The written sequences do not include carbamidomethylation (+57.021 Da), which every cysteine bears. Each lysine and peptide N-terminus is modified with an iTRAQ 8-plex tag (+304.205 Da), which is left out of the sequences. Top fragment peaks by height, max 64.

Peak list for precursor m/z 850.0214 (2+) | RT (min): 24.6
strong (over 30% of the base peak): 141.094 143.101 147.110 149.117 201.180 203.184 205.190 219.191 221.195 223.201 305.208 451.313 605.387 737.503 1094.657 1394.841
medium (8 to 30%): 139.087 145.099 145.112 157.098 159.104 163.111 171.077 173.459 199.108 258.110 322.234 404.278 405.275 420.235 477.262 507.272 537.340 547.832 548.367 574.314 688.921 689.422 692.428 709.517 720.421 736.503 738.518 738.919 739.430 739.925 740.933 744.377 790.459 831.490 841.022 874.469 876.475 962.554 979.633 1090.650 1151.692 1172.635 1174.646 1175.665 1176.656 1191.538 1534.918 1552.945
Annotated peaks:
* 305.208 = cleaved tag
* 451.313 = y1
* 547.832 = b4++
* 548.367 = y2
* 605.387 = y3
* 709.517 = a1
* 720.421 = y4
* 737.503 = b1
* 841.022 = precursor-H2O++
* 979.633 = b3
* 1094.657 = b4
* 1151.692 = b5
Likeliest peptide: KLEDGPK
Probability correct: 0.95
Modifications: only the fixed ones; Calculated monoisotopic mass: 1698.0444 Da; Intensity explained: 27%

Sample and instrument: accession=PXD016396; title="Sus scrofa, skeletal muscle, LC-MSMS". The sample originates from Sus scrofa domesticus. Weaned piglets were fed a control diet (1.31% lysine), a lysine-deficient diet (0.83%), or a lysine-deficient diet followed by rescue with the control level, to test whether satellite cells and the mTORC1 pathway mediate lysine-driven muscle growth. Longissimus dorsi muscle from day 28 was analysed by 8-plex iTRAQ proteomics, with the three diet groups multiplexed in each run. Experimental condition: run type: fraction series; strain: Duroc x Landrace x Large White crossbred; material: longissimus dorsi skeletal muscle; multiplexed diets: control (1.31% lysine), lysine deficiency (0.83% lysine), lysine rescue, pooled reference; fraction: 8. Protease used: trypsin. Tandem mass spectra were obtained on Orbitrap Fusion by means of HCD fragmentation.